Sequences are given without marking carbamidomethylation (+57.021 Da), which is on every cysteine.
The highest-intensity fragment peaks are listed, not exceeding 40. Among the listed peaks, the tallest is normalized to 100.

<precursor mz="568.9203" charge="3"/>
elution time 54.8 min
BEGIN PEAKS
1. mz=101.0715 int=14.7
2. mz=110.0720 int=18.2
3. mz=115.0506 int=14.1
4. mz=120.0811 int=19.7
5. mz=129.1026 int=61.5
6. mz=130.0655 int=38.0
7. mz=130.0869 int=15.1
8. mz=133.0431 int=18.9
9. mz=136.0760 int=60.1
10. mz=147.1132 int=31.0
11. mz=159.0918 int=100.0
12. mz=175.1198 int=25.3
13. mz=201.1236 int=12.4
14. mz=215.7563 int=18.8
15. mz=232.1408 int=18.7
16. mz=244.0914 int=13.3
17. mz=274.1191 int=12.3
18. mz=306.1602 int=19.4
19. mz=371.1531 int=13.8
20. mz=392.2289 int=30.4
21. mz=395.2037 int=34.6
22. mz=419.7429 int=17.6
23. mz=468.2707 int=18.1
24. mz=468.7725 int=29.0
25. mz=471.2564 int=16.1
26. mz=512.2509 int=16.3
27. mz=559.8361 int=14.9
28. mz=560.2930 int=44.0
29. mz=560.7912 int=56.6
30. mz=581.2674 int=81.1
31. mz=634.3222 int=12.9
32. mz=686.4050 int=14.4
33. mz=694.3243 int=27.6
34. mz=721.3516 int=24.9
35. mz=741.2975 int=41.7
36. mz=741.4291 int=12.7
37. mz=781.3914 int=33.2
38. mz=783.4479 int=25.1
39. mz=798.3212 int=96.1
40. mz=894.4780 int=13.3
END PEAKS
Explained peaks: 175.1198 = y1 +R, 232.1408 = y2 +G, 395.2037 = y3 +Y, 581.2674 = y5 +GE, 741.2975 = y6 +C, 371.1531 = y6^2+, 798.3212 = y7 +G, 471.2564 = b4, 634.3222 = b5 +Y, 721.3516 = b6 +S, 274.1191 = int. SW, 133.0431 = immonium C(cam), 136.0760 = immonium Y, 159.0918 = immonium W
Call: NKEVYSWGCGEYGR (98%)
Modified residues: only the fixed ones
Matched intensity: 47%
Bonds covered: 9 of 13
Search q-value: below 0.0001
Species: Mus musculus
Measured neutral mass: 1703.739 Da
Stretches of unproven order: N1-V4, G10-E11

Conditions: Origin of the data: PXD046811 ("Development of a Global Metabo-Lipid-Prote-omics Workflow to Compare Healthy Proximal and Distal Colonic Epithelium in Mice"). Sample from Mus musculus. Conditions of this sample: genotype: wild type; health: healthy. The digest was prepared with trypsin. Spectra were acquired by HCD fragmentation; the instrument was Q Exactive HF-X.